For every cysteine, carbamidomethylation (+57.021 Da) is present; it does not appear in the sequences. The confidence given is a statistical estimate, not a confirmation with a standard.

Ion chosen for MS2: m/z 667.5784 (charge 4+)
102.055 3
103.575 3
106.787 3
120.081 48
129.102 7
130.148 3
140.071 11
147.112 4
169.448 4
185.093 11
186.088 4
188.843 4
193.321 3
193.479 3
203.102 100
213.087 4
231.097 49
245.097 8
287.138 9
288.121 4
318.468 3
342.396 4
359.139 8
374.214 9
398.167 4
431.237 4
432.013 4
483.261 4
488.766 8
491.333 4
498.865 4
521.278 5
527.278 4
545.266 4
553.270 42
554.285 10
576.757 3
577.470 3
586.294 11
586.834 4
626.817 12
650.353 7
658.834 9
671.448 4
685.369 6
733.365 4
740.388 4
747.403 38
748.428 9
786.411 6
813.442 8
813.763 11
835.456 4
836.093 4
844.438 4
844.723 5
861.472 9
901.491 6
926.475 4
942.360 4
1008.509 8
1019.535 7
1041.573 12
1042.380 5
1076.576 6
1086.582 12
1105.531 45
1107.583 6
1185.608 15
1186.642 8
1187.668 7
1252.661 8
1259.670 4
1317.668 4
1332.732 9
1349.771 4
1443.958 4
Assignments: y1 +K 147.112 | y5 650.353 | y6 +P 747.403 | y9 +PM(+15.99)N 1105.531 | y9 2+ 553.270 | b2 +TE 231.097 | b3 +G 288.121 | y1-H2O 129.102 | b2-H2O 213.087 | b5-H2O 398.167 | a2 203.102 | internal GGA 186.088 | internal PM(+15.99) 245.097 | internal PM(+15.99)N 359.139 | immonium E 102.055 | immonium F 120.081
Candidate: TEGGATLTVKDDQVFPM(+15.99)NPPKYDK
Reliability: very likely, 85%
Could also be: -
Modified residues: oxidation on M17
Molecular formula: C117H183N29O40S
Theoretical neutral mass: 2666.2898 Da
Precursor mass error: -2.0 ppm
Backbone bonds with an ion: 6 of 23
Precursor neutral mass: 2666.284 Da
Order taken from the database: T1-E2, G4-F15, P16-N18, P20-D23

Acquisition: The sample comes from Homo sapiens. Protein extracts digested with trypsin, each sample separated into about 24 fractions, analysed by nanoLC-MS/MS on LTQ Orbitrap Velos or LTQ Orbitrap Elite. The protease used was trypsin. Fragmentation | HCD.